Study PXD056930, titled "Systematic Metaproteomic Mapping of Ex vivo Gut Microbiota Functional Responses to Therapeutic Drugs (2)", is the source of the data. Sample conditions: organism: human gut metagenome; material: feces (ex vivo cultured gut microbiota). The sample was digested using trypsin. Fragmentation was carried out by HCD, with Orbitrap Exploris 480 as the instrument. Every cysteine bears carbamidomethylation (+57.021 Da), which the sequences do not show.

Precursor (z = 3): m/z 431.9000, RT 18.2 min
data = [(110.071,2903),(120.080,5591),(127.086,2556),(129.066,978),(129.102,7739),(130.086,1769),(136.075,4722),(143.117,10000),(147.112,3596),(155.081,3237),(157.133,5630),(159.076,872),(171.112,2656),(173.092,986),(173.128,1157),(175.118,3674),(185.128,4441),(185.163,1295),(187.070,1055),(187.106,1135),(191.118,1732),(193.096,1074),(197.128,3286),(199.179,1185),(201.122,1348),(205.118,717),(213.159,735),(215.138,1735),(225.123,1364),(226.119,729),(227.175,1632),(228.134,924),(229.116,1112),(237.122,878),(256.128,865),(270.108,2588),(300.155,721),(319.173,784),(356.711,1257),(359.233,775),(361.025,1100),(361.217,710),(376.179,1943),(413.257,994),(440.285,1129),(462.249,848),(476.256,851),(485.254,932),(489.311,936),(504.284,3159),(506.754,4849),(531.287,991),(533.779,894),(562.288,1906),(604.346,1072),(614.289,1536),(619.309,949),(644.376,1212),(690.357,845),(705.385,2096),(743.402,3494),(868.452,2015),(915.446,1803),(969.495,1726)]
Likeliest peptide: GIGPTYTDKVSR
Reliability: 0.99
PTMs: none | Cleavages seen: 9 of 11 | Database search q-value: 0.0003 | Order not fixed by the main ion series: G1-I2, V10-S11
Peak annotations:
143.117 a2
136.075 immonium Y
175.118 y1
171.112 b2
705.385 y6
868.452 y7
562.288 y10^2
915.446 b9-H2O
969.495 y8
604.346 y5
489.311 y4
485.254 y8^2
228.134 b3
533.779 y9^2
256.128 internal GPT
361.217 y3